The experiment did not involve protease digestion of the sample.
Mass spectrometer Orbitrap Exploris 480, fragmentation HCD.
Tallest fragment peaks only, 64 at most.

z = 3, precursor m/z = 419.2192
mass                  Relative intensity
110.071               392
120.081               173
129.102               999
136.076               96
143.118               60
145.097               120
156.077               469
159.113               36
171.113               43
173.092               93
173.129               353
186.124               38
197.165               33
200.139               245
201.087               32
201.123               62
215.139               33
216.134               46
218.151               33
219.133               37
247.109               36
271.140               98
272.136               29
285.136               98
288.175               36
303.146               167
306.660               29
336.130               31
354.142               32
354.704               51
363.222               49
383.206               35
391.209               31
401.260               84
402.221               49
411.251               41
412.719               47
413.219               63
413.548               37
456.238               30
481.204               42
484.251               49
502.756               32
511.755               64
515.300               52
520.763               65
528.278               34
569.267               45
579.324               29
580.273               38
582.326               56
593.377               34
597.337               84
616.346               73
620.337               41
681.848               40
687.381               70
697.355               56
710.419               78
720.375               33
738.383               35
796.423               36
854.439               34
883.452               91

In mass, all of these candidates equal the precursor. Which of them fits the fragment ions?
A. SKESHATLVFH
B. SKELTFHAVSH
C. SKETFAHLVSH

A, i.e. SKESHATLVFH. b and y ion matches: 14 for A, 7 for B and 5 for C.

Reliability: 0.99
Fragment assignments: immonium H 110.071, immonium F 120.081, y1 156.077, b3++ 173.092, b2 216.134, b5++ 285.136, y2 303.146, internal ESH-H2O 336.130, internal ESH 354.142, y3 402.221, y7++ 412.719, precursor-H2O+++ 413.219, precursor-NH3+++ 413.548, y8++ 456.238, y9-H2O++ 511.755, y4 515.300, y9++ 520.763, b5 569.267, y5 616.346, y6 687.381, b8 854.439